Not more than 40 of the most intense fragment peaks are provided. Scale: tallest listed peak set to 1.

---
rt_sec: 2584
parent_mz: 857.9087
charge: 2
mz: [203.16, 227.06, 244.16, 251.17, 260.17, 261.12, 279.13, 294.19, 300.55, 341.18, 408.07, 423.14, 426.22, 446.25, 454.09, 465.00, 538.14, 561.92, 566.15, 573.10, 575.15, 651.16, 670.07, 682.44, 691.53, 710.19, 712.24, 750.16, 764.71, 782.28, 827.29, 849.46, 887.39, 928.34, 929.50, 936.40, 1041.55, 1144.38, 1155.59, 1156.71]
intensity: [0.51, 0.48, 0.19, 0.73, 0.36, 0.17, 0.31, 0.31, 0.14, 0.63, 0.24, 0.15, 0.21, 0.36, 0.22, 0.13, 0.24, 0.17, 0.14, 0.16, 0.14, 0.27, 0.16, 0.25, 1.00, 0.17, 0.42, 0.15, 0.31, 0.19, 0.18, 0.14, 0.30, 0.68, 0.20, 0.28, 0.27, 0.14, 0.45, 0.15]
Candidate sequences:
- GEFPENITDHEWLK [99%]
PTMs: none | Monoisotopic mass: 1713.7999 Da | Error: +1.7 ppm | Intensity explained: 42% | Cleavages seen: 10 of 13 | Source protein: 5-amino-6-(5-phospho-D-ribitylamino)uracil phosphatase YcsE (ycsE, P42962) | Organism: Bacillus subtilis | Order taken from the database: G1-E2, P4-E5, L13-K14
Labelled peaks:
260.17,y2
446.25,y3
465.00,y7++
575.15,y4
682.44,y11-H2O++
691.53,y11++
712.24,y5
764.71,y12++
827.29,y6
928.34,y7
929.50,y7 iso1
1041.55,y8
1155.59,y9
1156.71,y9 iso1

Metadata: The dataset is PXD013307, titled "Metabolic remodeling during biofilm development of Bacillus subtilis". The sample material stems from Bacillus subtilis subsp. subtilis NCIB 3610 = ATCC 6051 = DSM 10. Recorded for this sample: strain: NCIB 3610; material: pellicle biofilm cells; time: 32 h. The digest was prepared with trypsin. Fragmentation by HCD. Fragment tolerance: 0.5 m/z.